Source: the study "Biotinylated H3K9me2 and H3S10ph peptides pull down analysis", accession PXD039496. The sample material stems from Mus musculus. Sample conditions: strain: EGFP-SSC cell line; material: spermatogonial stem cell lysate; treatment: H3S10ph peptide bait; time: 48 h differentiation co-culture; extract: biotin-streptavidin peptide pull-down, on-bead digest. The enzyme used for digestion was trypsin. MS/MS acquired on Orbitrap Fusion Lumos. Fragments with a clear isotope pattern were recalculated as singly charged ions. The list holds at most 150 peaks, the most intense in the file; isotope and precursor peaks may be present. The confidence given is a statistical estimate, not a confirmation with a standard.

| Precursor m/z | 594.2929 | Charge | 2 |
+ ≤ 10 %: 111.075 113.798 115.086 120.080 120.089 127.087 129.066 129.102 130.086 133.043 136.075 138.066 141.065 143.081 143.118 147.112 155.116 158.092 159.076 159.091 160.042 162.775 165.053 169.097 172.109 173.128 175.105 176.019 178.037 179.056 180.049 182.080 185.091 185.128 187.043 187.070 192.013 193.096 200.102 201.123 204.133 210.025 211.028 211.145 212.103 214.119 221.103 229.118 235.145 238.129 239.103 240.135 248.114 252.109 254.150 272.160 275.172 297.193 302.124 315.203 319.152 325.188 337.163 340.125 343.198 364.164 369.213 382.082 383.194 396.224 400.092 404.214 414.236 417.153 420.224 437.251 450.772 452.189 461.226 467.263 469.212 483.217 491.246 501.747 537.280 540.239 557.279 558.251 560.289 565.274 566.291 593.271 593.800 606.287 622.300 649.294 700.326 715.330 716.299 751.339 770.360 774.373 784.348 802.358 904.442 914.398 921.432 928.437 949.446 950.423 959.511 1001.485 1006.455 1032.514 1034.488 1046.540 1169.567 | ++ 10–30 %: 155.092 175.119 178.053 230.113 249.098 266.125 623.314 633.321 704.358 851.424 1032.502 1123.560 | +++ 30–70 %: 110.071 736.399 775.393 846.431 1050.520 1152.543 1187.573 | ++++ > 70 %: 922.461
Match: HQADIGEYVR
Chance of being right: 0.99
Modified residues: none; Monoisotopic mass: 1186.5731 Da; Precursor error: -1.5 ppm; Cleavages seen: 9 of 9; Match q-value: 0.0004; Stretches of unproven order: none
Fragment assignments:
110.07,Imm-H
111.08,Imm-H iso1
136.08,Imm-Y
158.09,y1-NH3
159.08,internal AD-CO
172.11,internal QA-CO
175.12,y1
187.07,internal AD
200.10,internal QA
201.12,internal DI-CO
229.12,internal DI
238.13,a2
248.11,b2-H2O
249.10,b2-NH3
266.13,b2
319.15,b3-H2O
337.16,b3
420.22,y3-NH3
437.25,y3
452.19,b4
537.28,a5
565.27,b5
566.29,y4
606.29,y5-NH3
622.30,b6
623.31,y5
736.40,y6
751.34,b7
851.42,y7
914.40,b8
922.46,y8
1032.51,y9-H2O
1050.52,y9
1187.57,precursor